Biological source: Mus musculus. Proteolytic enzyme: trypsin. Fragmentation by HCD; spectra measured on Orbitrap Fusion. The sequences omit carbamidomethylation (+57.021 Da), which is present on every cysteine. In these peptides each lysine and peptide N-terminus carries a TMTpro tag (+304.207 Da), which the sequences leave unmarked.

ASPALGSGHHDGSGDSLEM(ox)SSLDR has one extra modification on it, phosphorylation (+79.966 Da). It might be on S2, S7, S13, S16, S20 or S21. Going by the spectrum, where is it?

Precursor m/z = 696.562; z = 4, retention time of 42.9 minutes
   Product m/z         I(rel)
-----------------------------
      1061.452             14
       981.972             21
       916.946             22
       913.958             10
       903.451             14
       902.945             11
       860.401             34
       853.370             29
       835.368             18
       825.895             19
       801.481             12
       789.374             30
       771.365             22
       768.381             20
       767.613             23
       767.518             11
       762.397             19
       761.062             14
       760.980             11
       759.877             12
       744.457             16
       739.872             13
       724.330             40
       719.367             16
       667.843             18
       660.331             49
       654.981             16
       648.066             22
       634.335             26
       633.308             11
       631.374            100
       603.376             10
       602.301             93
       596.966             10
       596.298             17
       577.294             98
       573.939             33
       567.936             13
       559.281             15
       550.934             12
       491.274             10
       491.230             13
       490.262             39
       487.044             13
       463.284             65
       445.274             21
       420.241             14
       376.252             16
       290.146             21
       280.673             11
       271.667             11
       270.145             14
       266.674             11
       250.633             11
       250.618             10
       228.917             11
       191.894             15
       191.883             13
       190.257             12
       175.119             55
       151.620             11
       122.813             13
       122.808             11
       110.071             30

Answer: S16 (ASPALGSGHHDGSGDS(ph)LEM(ox)SSLDR). The observation of b(13)^2+ at 739.872, b(14)^2+ at 768.381 and b(15)^2+ at 825.895 is consistent with S16 and inconsistent with S13. S16 accounts for y(5) at 577.294, y(6) at 724.330 and y(7) at 853.370, which S20 cannot do. Judged by y(4) at 490.262, y(5) at 577.294 and y(6) at 724.330, the fit is to S16 and not to S21.

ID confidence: 0.98
Explained peaks:
H immonium: 110.071
y(1): 175.119
y(2): 290.146
b(1): 376.252
b(2)-H2O: 445.274
b(2): 463.284
y(4): 490.262
b(15)^3+: 550.934
y(5)-H2O: 559.281
y(5): 577.294
a(4): 603.376
b(4): 631.374
y(6)-CH4SO: 660.331
b(11)^2+: 667.843
y(6): 724.330
b(13)^2+: 739.872
b(5): 744.457
b(14)^2+: 768.381
y(7)-CH4SO: 789.374
b(6): 801.481
b(15)^2+: 825.895
y(7)-H2O: 835.368
y(7): 853.370
b(16)-H3PO4^2+: 860.401
b(17)-H3PO4^2+: 916.946